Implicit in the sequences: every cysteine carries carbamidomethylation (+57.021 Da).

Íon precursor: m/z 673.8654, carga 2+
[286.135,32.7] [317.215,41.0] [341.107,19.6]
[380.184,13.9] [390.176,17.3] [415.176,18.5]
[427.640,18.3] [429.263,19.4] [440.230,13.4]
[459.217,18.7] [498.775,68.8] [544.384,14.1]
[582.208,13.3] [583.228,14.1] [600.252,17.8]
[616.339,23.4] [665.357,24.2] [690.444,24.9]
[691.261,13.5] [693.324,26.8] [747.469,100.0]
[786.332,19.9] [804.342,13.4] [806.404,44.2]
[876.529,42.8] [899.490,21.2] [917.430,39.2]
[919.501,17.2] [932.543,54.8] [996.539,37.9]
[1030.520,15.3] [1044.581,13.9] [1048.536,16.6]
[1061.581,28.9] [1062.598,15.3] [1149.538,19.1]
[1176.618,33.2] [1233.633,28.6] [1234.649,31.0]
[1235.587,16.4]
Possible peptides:
  IGDEGQGFLIAVK: very strong, 99%
Calculated mass: 1345.7242 Da
Precursor mass error: -5.9 ppm
Matched intensity: 51%
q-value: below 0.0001
Order not shown by the fragments: G5-Q6, A11-K13
Assignments: {"286.14": "b3", "317.22": "y3", "390.18": "internal GQGF", "415.18": "b4", "583.23": "b6-NH3", "600.25": "b6", "665.36": "precursor-NH3^2", "690.44": "y6", "747.47": "y7", "786.33": "b8-H2O", "804.34": "b8", "917.43": "b9", "932.54": "y9", "1030.52": "b10", "1044.58": "y10-NH3", "1061.58": "y10", "1176.62": "y11", "1233.63": "y12"}

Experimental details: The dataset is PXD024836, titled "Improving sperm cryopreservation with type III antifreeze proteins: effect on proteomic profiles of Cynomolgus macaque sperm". Sample conditions: organism: Macaca fascicularis; material: sperm. Protease for the digest: trypsin. Spectrometer: timsTOF Pro.